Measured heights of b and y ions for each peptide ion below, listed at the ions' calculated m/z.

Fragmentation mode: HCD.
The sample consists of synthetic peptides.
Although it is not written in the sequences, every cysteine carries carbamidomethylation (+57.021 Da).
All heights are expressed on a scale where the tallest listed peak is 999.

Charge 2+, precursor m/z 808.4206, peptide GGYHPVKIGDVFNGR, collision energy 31
175.119 82 y1
232.140 82 y2
415.172 524 b4
493.252 16 y4
503.277 33 y9(2+)
512.225 49 b5
552.812 33 y10(2+)
592.320 279 y5
601.338 98 y11(2+)
611.294 65 b6
669.867 98 y12(2+)
707.347 16 y6
739.389 49 b7
751.399 33 y13(2+)
764.369 180 y7
852.473 33 b8
877.453 197 y8
1005.548 147 y9
1024.521 49 b10
1104.616 65 y10
1201.669 999 y11

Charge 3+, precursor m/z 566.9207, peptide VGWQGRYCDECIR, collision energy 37
157.097 90 b2
175.119 290 y1
288.203 50 y2
343.176 20 b3
448.234 130 y3
508.202 20 y7(2+)
577.276 350 y4
586.253 20 y8(2+)
614.763 440 y9(2+)
678.793 519 y10(2+)
692.303 100 y5
762.822 10 b12(2+)
771.832 210 y11(2+)
800.343 999 y12(2+)
852.334 90 y6
1015.397 130 y7

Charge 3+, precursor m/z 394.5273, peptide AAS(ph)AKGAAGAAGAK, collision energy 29
143.081 260 b2
147.113 240 y1
173.608 30 y4(2+)
209.126 30 y5(2+)
218.150 130 y2
237.637 20 y6(2+)
273.156 30 y7(2+)
275.171 380 y3
310.080 20 b3
319.139 20 b7(2+)
346.208 589 y4
383.168 10 b9(2+)
401.233 190 y10(2+)
417.246 200 y5
418.687 10 b10(2+)
436.751 70 y11(2+)
474.267 709 y6
520.250 40 y12(2+)
545.304 360 y7
566.233 40 b6
616.341 140 y8
637.271 60 b7
673.363 999 y9
765.329 30 b9
801.458 70 y10
836.366 20 b10

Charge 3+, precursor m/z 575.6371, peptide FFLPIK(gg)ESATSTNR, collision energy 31
175.119 20 y1
289.162 20 y2
289.648 20 y5(2+)
295.144 559 b2
390.210 60 y3
408.228 60 b3
477.242 140 y4
505.281 20 b4
554.273 130 y9(2+)
578.289 240 y5
610.815 60 y10(2+)
618.365 20 b5
649.326 110 y6
659.341 999 y11(2+)
715.884 380 y12(2+)
736.358 180 y7
865.401 190 y8
1107.539 120 y9
1220.623 20 y10
1317.676 10 y11

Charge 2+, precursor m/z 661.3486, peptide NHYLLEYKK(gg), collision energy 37
252.109 999 b2
261.156 410 y1
389.251 440 y2
415.172 450 b3
528.257 150 b4
552.314 340 y3
604.327 50 y8(2+)
641.341 80 b5
681.357 90 y4
770.383 70 b6
794.441 160 y5
907.525 190 y6
1070.588 190 y7

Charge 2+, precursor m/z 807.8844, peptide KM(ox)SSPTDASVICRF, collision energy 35
166.086 40 y1
276.138 200 b2
322.187 80 y2
363.170 50 b3
450.202 90 b4
482.218 180 y3
583.287 160 y10(2+)
595.302 180 y4
694.370 100 y5
725.345 20 b13(2+)
763.329 40 b7
781.403 250 y6
852.440 769 y7
967.467 190 y8
1020.467 30 b10
1068.514 160 y9
1165.567 999 y10
1252.599 210 y11
1339.631 480 y12
1486.667 20 y13

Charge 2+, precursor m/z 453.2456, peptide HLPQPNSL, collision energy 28
110.071 160 imm(H)
132.102 420 y1
219.134 410 y2
251.150 839 b2
387.698 180 b7(2+)
430.230 240 y4
476.262 999 b4
687.357 190 b6
774.389 160 b7

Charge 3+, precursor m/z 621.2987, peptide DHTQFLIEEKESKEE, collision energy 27
148.060 240 y1
253.093 999 b2
277.103 100 y2
315.138 30 b5(2+)
354.141 180 b3
371.680 80 b6(2+)
375.187 130 y6(2+)
405.198 80 y3
428.222 40 b7(2+)
439.709 170 y7(2+)
482.199 160 b4
492.230 150 y4
492.743 10 b8(2+)
504.230 150 y8(2+)
560.772 180 y9(2+)
617.314 70 y10(2+)
629.268 490 b5
685.833 50 b11(2+)
690.848 140 y11(2+)
729.349 60 b12(2+)
742.352 470 b6
749.368 190 y6
754.878 140 y12(2+)
793.396 140 b13(2+)
805.401 739 y13(2+)
855.436 150 b7
857.918 80 b14(2+)
878.410 170 y7
984.479 90 b8
1007.453 280 y8
1113.521 70 b9
1120.537 120 y9
1233.621 40 y10
1380.689 10 y11